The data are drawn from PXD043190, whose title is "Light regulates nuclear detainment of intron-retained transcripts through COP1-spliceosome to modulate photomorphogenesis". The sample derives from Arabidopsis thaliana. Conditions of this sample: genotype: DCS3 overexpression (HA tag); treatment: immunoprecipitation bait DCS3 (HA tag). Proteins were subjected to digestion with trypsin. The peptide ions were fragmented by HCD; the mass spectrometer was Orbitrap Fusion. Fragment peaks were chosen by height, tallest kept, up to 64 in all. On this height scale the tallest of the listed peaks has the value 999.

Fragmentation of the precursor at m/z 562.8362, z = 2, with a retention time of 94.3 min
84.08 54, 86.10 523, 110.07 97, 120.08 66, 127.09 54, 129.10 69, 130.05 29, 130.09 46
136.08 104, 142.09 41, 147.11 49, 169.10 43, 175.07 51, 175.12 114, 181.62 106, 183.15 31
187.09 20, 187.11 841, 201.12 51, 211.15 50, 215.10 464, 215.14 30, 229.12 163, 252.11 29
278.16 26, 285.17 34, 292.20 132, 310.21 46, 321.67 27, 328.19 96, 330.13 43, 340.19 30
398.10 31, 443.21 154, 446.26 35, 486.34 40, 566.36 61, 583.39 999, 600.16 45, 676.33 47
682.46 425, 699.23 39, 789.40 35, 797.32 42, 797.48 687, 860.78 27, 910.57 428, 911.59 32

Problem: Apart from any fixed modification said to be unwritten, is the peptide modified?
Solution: No modification to report.

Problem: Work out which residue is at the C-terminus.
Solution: Arginine, symbol R.

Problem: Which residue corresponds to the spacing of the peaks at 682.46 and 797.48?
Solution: The interval measures 115.02 and matches aspartate (D), residue mass 115.03.

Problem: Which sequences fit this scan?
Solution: DVIDVPLVVR
Match probability: 0.99

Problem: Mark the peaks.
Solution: imm(L/I) = 86.10 | y1 = 175.12 | internal PL-CO = 183.15 | a2 = 187.11 | internal ID-CO = 201.12 | internal PL = 211.15 | b2 = 215.10 | internal ID = 229.12 | y5++ = 292.20 | internal VPL = 310.21 | b3 = 328.19 | b4 = 443.21 | y4 = 486.34 | y5-NH3 = 566.36 | y5 = 583.39 | y6 = 682.46 | y7 = 797.48 | y8 = 910.57

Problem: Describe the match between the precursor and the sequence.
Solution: The error is -2.0 ppm, given a calculated m/z of 562.8373.